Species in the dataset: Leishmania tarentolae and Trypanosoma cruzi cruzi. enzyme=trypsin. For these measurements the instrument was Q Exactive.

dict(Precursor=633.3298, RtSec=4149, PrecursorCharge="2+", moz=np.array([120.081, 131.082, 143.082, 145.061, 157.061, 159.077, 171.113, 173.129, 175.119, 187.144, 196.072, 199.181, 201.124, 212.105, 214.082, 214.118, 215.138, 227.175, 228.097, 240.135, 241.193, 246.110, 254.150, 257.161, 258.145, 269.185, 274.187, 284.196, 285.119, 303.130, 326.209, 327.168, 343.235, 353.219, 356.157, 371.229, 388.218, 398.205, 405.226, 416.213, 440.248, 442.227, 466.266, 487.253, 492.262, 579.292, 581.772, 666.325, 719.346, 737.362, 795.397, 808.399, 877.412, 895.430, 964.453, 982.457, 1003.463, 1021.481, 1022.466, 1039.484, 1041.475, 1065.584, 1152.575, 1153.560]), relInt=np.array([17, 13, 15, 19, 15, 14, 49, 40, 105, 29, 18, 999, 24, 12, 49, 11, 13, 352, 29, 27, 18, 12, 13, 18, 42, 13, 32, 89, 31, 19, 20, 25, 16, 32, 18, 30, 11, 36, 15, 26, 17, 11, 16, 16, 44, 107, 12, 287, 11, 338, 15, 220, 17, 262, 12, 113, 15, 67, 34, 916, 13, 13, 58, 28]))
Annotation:
- 131.082: internal SA-CO
- 143.082: internal AA
- 145.061: internal GS
- 159.077: internal SA
- 171.113: internal LG
- 175.119: y(1)+
- 199.181: a(2)+
- 227.175: b(2)+
- 228.097: internal SSA-H2O
- 240.135: internal LGS-H2O
- 246.110: internal SSA
- 257.161: y(2)-NH3+
- 258.145: internal LGS
- 274.187: y(2)+
- 284.196: b(3)+
- 303.130: internal GSSA
- 343.235: a(4)+
- 353.219: b(4)-H2O+
- 371.229: b(4)+
- 405.226: y(3)+
- 440.248: b(5)-H2O+
- 492.262: y(4)+
- 579.292: y(5)+
- 666.325: y(6)+
- 719.346: y(7)-H2O+
- 737.362: y(7)+
- 808.399: y(8)+
- 877.412: y(9)-H2O+
- 895.430: y(9)+
- 964.453: y(10)-H2O+
- 982.457: y(10)+
- 1021.481: y(11)-H2O+
- 1022.466: y(11)-NH3+
- 1039.484: y(11)+
- 1152.575: y(12)+
Likeliest peptide: LLGSSAASSSMVR
Chance of being right: 99%
Modifications: none
Matched intensity: 88%
Protein match: Uncharacterized protein (LtaPh_2719700, A0A640KKQ5)
Organism: Leishmania tarentolae
Measured neutral mass: 1264.645 Da